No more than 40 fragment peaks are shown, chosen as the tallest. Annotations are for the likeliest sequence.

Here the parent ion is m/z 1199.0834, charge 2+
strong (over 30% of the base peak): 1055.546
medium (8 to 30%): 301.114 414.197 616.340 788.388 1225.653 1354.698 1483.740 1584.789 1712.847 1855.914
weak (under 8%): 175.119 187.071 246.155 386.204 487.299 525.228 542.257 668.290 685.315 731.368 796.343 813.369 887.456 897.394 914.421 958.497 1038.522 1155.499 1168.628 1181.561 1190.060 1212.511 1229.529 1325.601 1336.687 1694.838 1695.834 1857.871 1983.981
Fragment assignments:
* 175.119 = y1
* 246.155 = y2
* 487.299 = y4
* 616.340 = y5
* 731.368 = y6
* 788.388 = y7
* 887.456 = y8
* 958.497 = y9
* 1055.546 = y10
* 1168.628 = y11
* 1225.653 = y12
* 1354.698 = y13
* 1483.740 = y14
* 1584.789 = y15
* 1712.847 = y16
* 1855.914 = y17
* 1983.981 = y18
* 187.071 = b2
* 301.114 = b3
* 414.197 = b4
* 542.257 = b5
* 685.315 = b6
* 813.369 = b7
* 914.421 = b8
* 1229.529 = b11
* 1038.522 = y10-17
* 1336.687 = y13-18
* 1694.838 = y16-18
* 1695.834 = y16-17
* 525.228 = b5-17
* 668.290 = b6-17
* 796.343 = b7-17
* 897.394 = b8-17
* 1212.511 = b11-17
* 386.204 = a4
Best hit: DANLQE[Methyl]QTEEGLPAVGDEQLAR - probable, 90%
PTMs: methylation on E6 | Precursor mass error: +2.8 ppm | Explained intensity: 95% | Bonds covered: 19 of 21 | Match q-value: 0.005 | Order not shown by the fragments: D1-A2, Q19-L20

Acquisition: Proteolysis: trypsin. Mass spectrometer Orbitrap Fusion, fragmentation HCD.